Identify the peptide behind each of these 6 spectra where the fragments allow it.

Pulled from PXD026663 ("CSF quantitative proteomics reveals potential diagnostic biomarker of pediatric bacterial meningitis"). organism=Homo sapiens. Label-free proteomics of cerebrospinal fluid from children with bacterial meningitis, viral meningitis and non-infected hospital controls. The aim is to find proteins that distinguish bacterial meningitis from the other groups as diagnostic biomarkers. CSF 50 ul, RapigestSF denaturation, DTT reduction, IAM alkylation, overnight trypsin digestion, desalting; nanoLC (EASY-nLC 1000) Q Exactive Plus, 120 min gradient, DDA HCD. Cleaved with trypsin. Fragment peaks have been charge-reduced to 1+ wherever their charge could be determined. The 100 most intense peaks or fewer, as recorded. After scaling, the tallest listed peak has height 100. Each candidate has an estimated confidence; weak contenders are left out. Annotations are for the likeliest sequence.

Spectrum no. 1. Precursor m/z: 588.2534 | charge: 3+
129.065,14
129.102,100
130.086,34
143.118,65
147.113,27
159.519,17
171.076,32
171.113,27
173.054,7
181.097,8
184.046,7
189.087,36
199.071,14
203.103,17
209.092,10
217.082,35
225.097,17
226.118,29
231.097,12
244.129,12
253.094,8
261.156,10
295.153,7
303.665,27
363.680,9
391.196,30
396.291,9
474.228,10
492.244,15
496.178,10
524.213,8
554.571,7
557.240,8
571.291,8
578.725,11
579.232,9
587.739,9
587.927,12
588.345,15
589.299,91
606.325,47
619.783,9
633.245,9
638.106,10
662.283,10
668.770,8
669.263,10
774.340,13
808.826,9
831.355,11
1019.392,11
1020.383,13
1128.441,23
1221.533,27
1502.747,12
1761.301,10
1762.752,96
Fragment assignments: -
Possible peptides: unknown

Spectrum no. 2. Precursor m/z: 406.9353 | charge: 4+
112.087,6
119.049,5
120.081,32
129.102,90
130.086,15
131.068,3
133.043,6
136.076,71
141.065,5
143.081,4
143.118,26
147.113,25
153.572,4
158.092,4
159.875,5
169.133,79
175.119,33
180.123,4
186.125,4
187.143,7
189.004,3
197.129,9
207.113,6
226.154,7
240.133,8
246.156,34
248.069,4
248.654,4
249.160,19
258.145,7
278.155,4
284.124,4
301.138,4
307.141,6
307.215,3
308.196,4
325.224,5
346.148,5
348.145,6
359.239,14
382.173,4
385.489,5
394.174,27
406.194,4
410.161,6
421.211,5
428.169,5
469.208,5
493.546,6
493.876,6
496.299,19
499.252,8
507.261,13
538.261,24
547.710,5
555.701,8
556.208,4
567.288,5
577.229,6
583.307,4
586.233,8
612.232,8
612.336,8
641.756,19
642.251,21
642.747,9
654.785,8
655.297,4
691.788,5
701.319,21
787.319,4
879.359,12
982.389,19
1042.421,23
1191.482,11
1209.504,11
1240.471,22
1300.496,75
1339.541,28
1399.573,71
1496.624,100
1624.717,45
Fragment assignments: -
Possible peptides: no reliable match

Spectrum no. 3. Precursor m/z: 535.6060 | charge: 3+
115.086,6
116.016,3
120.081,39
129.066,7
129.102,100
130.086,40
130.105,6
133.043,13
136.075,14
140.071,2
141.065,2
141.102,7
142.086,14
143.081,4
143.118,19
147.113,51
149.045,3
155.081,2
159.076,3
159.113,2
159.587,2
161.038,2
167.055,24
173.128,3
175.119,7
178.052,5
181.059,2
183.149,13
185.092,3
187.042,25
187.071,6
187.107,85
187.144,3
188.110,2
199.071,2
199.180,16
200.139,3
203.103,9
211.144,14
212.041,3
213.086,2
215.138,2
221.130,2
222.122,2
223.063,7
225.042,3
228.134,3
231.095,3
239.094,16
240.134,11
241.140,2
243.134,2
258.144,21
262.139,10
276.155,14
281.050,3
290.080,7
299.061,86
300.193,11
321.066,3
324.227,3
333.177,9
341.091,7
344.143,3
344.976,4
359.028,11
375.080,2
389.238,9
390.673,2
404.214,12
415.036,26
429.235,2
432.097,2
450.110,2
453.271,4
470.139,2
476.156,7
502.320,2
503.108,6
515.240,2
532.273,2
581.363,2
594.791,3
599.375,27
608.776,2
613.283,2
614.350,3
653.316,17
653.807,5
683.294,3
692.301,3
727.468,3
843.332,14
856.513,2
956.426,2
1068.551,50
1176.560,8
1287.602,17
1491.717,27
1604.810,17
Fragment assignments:
y(1)	147.11
y(2)	276.16
y(3)	389.24
y(4)	502.32
y(5)	599.38
y(6)	727.47
y(7)	856.51
y(9)	1176.56
y(10)++	653.32
y(11)	1491.72
b(2)	300.19
b(3)	429.24
y(1)-H2O	129.10
y(1)-NH3	130.09
y(2)-H2O	258.14
y(5)-H2O	581.36
y(10)-H2O	1287.60
b(2)-NH3++	142.09
prec	1604.81
int(PLL)	324.23
int(EC(+57.02)C(+57.02)-H2O)	432.10
int(EC(+57.02)C(+57.02))	450.11
int(PLLE)	453.27
immonium C(cam)	133.04
y(1)-H2O 13C	130.11
Possible peptides:
1. LK(+58.01)EC(+57.02)C(+57.02)EKPLLEK	favoured

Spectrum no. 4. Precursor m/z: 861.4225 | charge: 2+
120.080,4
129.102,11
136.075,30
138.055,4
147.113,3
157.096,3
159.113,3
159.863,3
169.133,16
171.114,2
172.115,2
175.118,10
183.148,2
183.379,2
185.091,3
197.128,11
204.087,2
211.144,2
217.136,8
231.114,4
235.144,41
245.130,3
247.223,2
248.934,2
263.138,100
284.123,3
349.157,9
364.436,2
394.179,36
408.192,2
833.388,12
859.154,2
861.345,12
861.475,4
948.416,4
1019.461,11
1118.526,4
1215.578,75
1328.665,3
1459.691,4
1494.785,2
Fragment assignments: -
Possible peptides: no reliable match

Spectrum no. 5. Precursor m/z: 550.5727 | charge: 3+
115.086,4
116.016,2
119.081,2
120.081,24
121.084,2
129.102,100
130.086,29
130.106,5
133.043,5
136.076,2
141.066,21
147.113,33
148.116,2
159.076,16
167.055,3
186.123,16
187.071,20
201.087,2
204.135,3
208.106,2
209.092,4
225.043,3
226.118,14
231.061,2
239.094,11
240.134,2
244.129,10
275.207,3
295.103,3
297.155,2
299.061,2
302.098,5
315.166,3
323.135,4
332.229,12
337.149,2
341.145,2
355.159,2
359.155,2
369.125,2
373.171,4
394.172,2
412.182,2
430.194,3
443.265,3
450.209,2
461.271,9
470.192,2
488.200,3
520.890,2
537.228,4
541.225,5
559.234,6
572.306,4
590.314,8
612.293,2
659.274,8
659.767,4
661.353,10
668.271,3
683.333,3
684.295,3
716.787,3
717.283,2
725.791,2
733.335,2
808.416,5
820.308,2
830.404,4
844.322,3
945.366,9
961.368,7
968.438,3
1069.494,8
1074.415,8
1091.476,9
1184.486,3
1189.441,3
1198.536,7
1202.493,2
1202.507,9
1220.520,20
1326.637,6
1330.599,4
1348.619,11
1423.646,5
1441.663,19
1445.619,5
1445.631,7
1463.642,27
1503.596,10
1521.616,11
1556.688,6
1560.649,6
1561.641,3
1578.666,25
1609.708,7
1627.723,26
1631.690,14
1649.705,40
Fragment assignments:
y(1)	147.11
y(2)	275.21
y(3)	332.23
y(4)	461.27
y(5)	612.29
y(6)	683.33
y(7)	830.40
y(9)	1091.48
y(10)	1220.52
y(11)	1348.62
y(11)+++	450.21
y(12)	1463.64
y(13)	1578.67
b(2)	187.07
b(3)	302.10
b(4)	430.19
b(5)	559.23
b(7)	820.31
b(10)	1189.44
b(13)	1503.60
y(1)-H2O	129.10
y(1)-NH3	130.09
y(4)-H2O	443.27
y(10)-H2O	1202.51
y(11)-H2O	1330.60
y(12)-H2O	1445.63
y(13)-H2O	1560.65
b(4)-H2O	412.18
b(5)-H2O	541.23
a(2)	159.08
prec	1649.71
int(EGK-H2O)	297.16
int(EGK)	315.17
int(DKE-H2O)	355.16
int(DDK)	359.16
int(DKE)	373.17
int(DDKE)	488.20
immonium F	120.08
immonium C(cam)	133.04
immonium F 13C	121.08
y(1)-H2O 13C	130.11
y(1) 13C	148.12
y(13)-H2O 13C	1561.64
Possible peptides:
1. ADDKETC(+57.02)FAEEGKK with a sodium ion in place of a proton (+21.982 Da) (unlocalised)	probable

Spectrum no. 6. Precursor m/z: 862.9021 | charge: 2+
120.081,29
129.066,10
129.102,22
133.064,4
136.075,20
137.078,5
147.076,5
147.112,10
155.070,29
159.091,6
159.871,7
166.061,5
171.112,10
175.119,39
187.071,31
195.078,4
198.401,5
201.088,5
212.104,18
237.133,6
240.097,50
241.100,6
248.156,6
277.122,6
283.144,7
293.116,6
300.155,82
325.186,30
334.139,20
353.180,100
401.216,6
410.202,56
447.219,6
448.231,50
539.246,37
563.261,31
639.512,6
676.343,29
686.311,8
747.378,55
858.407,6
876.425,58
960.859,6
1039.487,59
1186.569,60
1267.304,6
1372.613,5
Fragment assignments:
y(1)	175.12
y(3)	448.23
y(4)	563.26
y(5)	676.34
y(6)	747.38
y(7)	876.43
y(8)	1039.49
y(9)	1186.57
y(11)	1372.61
b(2)	240.10
b(3)	353.18
b(4)	410.20
b(5)	539.25
b(6)	686.31
y(7)-H2O	858.41
a(2)	212.10
a(3)	325.19
int(LG)	171.11
int(GE)	187.07
int(EA)	201.09
int(LGE)	300.16
int(GEF)	334.14
int(LGEF)	447.22
immonium F	120.08
immonium Y	136.08
immonium Y 13C	137.08
b(2) 13C	241.10
Possible peptides:
1. (-18.01)-EQLGEFYEALDC(+57.02)LR	favoured